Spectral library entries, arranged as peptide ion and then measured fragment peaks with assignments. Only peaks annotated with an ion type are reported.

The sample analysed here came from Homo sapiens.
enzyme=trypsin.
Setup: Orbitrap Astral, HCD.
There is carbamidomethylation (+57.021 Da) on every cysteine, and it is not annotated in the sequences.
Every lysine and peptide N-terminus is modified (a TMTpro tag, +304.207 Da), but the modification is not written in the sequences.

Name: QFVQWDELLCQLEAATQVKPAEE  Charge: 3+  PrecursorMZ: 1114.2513
259.093 32 y2-H2O
298.140 17 internal PAE
305.215 75 intact tag
371.193 20 internal QLE
402.179 34 internal LCQ
431.155 37 internal WDE
433.271 30 b1
445.194 70 y4
559.214 44 internal QWDE
580.343 27 b2
679.405 60 b3
730.438 20 internal KPAE
761.480 12 internal TQVK
807.470 76 b4
877.504 100 y5
976.557 30 y6
1108.574 44 b6
1205.684 61 y8
1220.597 22 b7-NH3
1237.624 51 b7
1329.725 16 y10-H2O
1347.745 15 y10
1350.714 38 b8
1463.787 64 b9
Confidence: very strong

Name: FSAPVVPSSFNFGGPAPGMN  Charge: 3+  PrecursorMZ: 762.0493
120.081 7 immonium F
141.101 7 internal AP-CO
155.081 56 internal GP
157.098 7 internal PS-CO
169.096 5 internal AP
169.133 13 internal PV-CO
185.091 10 internal PS
197.128 10 internal PV
212.103 8 internal GGP
226.119 5 internal GPA
235.107 5 internal SF
254.114 15 internal PSS-H2O
262.117 11 internal FN
264.101 23 y2
272.123 8 internal PSS
286.121 27 internal PGM
321.123 7 y3
323.170 6 internal GPAP
401.147 39 y4-NH3
418.175 79 y4
452.282 26 b1
533.234 9 internal PSSFN
539.313 23 b2
582.360 14 a3
586.270 7 y6
592.340 20 b3-H2O
610.351 100 b3
700.308 6 y8
707.404 17 b4
778.478 30 a5
806.472 76 b5
877.548 6 a6
905.540 65 b6
1089.624 8 b8
Confidence: very strong

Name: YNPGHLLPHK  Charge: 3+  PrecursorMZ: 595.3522
110.071 100 immonium H
235.117 9 internal PH
251.150 9 internal HL
294.692 20 y2++
305.216 7 intact tag
343.218 21 y3++
405.225 6 internal PGHL
437.230 64 b5++
451.320 55 y1
468.277 11 b1
493.771 13 b6++
582.321 42 b2
588.376 25 y2
685.432 53 y3
736.395 67 b4
845.460 5 a5
873.456 8 b5
911.605 4 y5
986.545 5 b6
Confidence: very strong

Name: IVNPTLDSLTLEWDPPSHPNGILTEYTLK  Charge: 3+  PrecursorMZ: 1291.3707
110.071 24 immonium H
159.091 12 immonium W
215.139 18 internal TL
282.145 17 internal PPS
390.302 34 a1
418.299 100 b1
419.203 28 internal PPSH
427.218 11 internal PTLD
451.319 52 y1
517.365 98 b2
520.796 19 y6-H2O++
564.411 11 y2
631.407 80 b3
665.449 14 y3
776.944 13 y11++
828.519 24 y4
829.506 15 b5
977.046 13 y15-H2O++
977.547 19 y15-NH3++
986.043 58 y15++
1057.620 39 b7
1058.617 43 y6
1171.692 15 y7
1201.119 15 y18++
1257.735 11 b9
1453.870 11 b11-H2O
1471.882 29 b11
1552.893 57 y11
Confidence: very strong

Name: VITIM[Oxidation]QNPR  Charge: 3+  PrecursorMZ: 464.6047
157.108 9 y1-H2O
158.094 5 y1-NH3
175.118 18 y1
212.102 7 internal NP
255.144 26 y2-NH3
272.171 24 y2
305.214 23 intact tag
376.287 30 a1
386.213 12 y3
404.282 100 b1
443.269 8 p-CH4SO+++
458.928 9 p-NH3+++
514.272 44 y4
517.366 68 b2
590.420 8 a3
597.310 65 y5-CH4SO
600.403 43 b3-H2O
618.413 54 b3
661.306 46 y5
710.393 25 y6-CH4SO
713.487 12 b4-H2O
731.494 6 b4
811.442 8 y7-CH4SO
Confidence: very strong

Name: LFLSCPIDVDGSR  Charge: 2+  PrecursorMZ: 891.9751
112.086 16 immonium R-NH3
158.092 11 y1-NH3
175.118 28 y1
305.213 22 intact tag
319.171 100 y3
390.304 39 a1
418.301 19 b1
533.267 79 y5
565.366 42 b2
747.471 12 b4-H2O
1105.492 18 y10
Confidence: very strong